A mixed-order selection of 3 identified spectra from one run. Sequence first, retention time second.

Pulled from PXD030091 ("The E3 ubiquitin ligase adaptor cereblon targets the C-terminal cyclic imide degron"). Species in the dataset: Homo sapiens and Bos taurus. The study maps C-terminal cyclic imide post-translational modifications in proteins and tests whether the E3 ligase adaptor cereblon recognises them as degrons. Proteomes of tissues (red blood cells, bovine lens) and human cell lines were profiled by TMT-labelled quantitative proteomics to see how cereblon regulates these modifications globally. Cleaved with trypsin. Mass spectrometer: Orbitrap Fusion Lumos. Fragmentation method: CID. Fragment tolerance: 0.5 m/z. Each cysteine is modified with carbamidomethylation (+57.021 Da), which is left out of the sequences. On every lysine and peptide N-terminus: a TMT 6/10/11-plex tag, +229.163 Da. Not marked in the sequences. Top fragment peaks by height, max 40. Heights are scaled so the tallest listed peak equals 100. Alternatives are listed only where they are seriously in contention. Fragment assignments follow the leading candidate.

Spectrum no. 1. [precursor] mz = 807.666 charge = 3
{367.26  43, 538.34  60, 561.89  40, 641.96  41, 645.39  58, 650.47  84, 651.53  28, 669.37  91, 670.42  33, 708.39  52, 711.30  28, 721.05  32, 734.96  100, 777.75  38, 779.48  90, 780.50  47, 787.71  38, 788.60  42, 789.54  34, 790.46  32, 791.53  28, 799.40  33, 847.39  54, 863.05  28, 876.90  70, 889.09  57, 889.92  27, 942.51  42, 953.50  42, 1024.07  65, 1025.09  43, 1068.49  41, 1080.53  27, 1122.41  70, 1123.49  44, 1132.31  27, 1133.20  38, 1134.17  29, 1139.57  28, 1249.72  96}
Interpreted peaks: y(4) = 538.34, y(5) +M = 669.37, y(7) +FH = 953.50, y(8) +D = 1068.49, y(9) +A = 1139.57, y(10)++ +C = 650.47, y(12)++ +CD = 787.71, y(14)++ +SD = 889.09, b(1) +H = 367.26, b(3) +YD = 645.39, b(5) +SD = 847.39, b(7) +CD = 1122.41, b(7)++ = 561.89, b(8)++ +C = 641.96, b(10)++ +AD = 734.96, b(12)++ +FH = 876.90, b(13)++ +M = 942.51, b(14)++ +Y = 1024.07, b(15)++ +L = 1080.53, y(5) iso1 = 670.42, b(7) iso1 = 1123.49
First choice: HYDSDCDCADFHMYLSR
Conf.: near certain, 99%
RT (min): 58.8

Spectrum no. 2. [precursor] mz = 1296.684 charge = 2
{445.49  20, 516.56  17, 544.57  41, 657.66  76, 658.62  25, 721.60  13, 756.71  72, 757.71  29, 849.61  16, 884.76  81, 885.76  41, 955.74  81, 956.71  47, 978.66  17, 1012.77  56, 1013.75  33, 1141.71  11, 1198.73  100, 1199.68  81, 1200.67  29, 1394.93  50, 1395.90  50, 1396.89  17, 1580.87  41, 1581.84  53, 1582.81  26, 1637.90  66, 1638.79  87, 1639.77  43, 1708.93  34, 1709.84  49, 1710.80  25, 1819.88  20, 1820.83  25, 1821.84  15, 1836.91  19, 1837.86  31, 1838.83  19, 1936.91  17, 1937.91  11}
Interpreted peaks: y(4) = 721.60, y(5) +Q = 849.61, y(6) +E = 978.66, y(7) +Y = 1141.71, y(8) +G = 1198.73, y(11) +PWV = 1580.87, y(12) +G = 1637.90, y(13) +A = 1708.93, y(14) +Q = 1836.91, b(3) +AGS = 445.49, b(4) +V = 544.57, b(5) +L = 657.66, b(6) +V = 756.71, b(7) +Q = 884.76, b(8) +A = 955.74, b(9) +G = 1012.77, b(12) +PWV = 1394.93, a(4) = 516.56, b(5) iso1 = 658.62, b(6) iso1 = 757.71, b(7) iso1 = 885.76, b(8) iso1 = 956.71, b(9) iso1 = 1013.75, y(8) iso1 = 1199.68, b(12) iso1 = 1395.90
First choice: AGSVLVQAGPWVGYEQANCK
Conf.: near certain, 99%
RT (min): 93.6

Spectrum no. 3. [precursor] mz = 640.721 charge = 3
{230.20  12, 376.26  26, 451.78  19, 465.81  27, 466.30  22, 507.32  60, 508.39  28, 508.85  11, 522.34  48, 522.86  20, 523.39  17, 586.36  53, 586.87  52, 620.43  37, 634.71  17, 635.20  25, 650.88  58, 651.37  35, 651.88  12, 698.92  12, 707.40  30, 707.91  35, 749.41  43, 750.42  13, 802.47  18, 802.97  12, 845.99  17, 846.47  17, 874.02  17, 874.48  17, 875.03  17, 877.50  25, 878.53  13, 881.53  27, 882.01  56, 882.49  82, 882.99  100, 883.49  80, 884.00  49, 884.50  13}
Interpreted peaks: y(1) +K = 376.26, y(2) +M = 507.32, y(3) +I = 620.43, y(4) +E = 749.41, y(5) +Q = 877.50, b(3) +TKN = 802.47, b(4)++ +Q = 465.81, b(5)++ +L = 522.34, b(6)++ +Q = 586.36, b(7)++ +E = 650.88, b(8)++ +I = 707.91, b(8)-NH3++ or b(8)-H2O++ = 698.92, prec-H2O+++ = 634.71, y(4) iso1 = 750.42, y(5) iso1 = 878.53
First choice: TKNQLQEIMK
Conf.: near certain, 99%
RT (min): 59.6